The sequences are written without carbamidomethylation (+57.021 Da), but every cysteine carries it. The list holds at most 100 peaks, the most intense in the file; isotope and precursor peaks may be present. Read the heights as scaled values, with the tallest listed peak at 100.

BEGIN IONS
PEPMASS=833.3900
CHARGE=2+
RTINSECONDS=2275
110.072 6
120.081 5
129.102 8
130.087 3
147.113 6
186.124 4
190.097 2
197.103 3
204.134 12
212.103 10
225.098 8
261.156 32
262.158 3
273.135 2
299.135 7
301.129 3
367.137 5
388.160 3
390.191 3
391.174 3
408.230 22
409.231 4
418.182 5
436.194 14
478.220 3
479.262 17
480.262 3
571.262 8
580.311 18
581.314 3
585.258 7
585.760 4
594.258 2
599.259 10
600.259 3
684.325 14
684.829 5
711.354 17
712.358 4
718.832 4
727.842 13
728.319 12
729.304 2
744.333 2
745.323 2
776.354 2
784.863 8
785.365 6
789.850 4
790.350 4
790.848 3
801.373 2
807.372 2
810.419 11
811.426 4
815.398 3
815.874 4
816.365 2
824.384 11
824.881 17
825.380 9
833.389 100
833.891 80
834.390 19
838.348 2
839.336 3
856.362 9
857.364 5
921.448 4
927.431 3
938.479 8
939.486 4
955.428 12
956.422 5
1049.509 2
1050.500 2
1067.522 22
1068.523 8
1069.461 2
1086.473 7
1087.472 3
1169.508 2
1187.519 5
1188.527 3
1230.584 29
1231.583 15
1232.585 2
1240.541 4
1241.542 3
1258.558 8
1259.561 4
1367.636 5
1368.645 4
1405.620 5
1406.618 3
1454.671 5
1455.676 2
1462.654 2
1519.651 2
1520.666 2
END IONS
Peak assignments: 147.113 y1 | 204.134 y2 | 261.156 y3 | 408.230 y4 | 479.262 y5 | 580.311 y6 | 711.354 y7 | 810.419 y8 | 938.479 y9 | 1067.522 y10 | 1230.584 y11 | 1367.636 y12 | 684.325 y12^2 | 1454.671 y13 | 727.842 y13^2 | 784.863 y14^2 | 212.103 b2 | 299.135 b3 | 436.194 b4 | 599.259 b5 | 856.362 b7 | 955.428 b8 | 478.220 b8^2 | 1086.473 b9 | 1187.519 b10 | 594.258 b10^2 | 1258.558 b11 | 1405.620 b12 | 1462.654 b13 | 1519.651 b14 | 129.102 y1-H2O | 130.087 y1-NH3 | 186.124 y2-H2O | 921.448 y9-NH3 | 1049.509 y10-H2O | 718.832 y13-H2O^2 | 776.354 y14-NH3^2 | 418.182 b4-H2O | 838.348 b7-H2O | 839.336 b7-NH3 | 1169.508 b10-H2O | 585.258 b10-H2O^2 | 1240.541 b11-H2O | 571.262 a5 | 927.431 a8 | 824.384 prec-H2O^2 | 824.881 prec-NH3^2 | 833.389 prec^2 | 197.103 internal-SH-CO | 225.098 internal-SH | 273.135 internal-HY-CO | 301.129 internal-HY | 388.160 internal-SHY | 110.072 imm H | 120.081 imm F | 262.158 y3 isotope | 409.231 y4 isotope | 480.262 y5 isotope | 581.314 y6 isotope | 585.760 b10-H2O^2 isotope | 600.259 b5 isotope | 684.829 y12^2 isotope | 712.358 y7 isotope | 785.365 y14^2 isotope | 811.426 y8 isotope | 825.380 prec-NH3^2 isotope | 833.891 prec^2 isotope | 834.390 prec^2 2nd isotope | 857.364 b7 isotope | 939.486 y9 isotope | 1068.523 y10 isotope | 1087.472 b9 isotope | 1188.527 b10 isotope | 1231.583 y11 isotope | 1232.585 y11 2nd isotope | 1241.542 b11-H2O isotope | 1259.561 b11 isotope | 1368.645 y12 isotope | 1406.618 b12 isotope | 1455.676 y13 isotope | 1520.666 b14 isotope
Peptide: PNSHYEQVMTAFGGK (high, 99%)
PTMs: none
Elemental formula: C73H108N20O23S
Error: +2.3 ppm
Bond coverage: 14 of 14
From protein: 2-hydroxyacyl-CoA lyase 1 (HACL1, Q9UJ83)
Position in protein: 514-528
Observed mass: 1664.765 Da

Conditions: The sample comes from Homo sapiens. Fragmentation by HCD.